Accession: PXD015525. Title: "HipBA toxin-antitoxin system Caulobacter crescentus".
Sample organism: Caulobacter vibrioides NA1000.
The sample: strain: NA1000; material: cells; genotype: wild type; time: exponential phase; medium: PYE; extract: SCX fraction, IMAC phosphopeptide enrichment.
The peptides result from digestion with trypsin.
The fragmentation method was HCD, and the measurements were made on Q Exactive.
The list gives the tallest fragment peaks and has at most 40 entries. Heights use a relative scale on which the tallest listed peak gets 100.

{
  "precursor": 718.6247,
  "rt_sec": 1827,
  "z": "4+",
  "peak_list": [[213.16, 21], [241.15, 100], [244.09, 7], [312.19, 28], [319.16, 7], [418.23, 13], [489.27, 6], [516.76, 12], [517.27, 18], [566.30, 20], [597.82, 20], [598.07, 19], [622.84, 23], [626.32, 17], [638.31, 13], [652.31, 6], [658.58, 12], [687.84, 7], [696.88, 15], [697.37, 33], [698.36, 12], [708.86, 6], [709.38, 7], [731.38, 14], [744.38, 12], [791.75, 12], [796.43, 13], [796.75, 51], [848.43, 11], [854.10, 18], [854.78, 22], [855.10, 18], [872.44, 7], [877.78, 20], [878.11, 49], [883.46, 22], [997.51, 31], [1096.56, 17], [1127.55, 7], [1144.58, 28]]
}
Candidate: (fo)-LVAGDPVSGHRPSVDVLFNSVAHAVGDK (very low, 35%)
Observed mass: 2870.470 Da
Assignments: 213.16 = a2, 241.15 = b2, 244.09 = int(AGD), 312.19 = b3, 319.16 = y3, 418.23 = y4, 489.27 = y5, 626.32 = y6, 658.58 = y26++++, 697.37 = y7, 731.38 = y21+++, 796.43 = y8, 796.75 = y23+++, 854.10 = y25+++, 877.78 = y26+++, 878.11 = y26+++ 13C, 883.46 = y9, 997.51 = y10, 1096.56 = y21++, 1127.55 = y11-NH3, 1144.58 = y11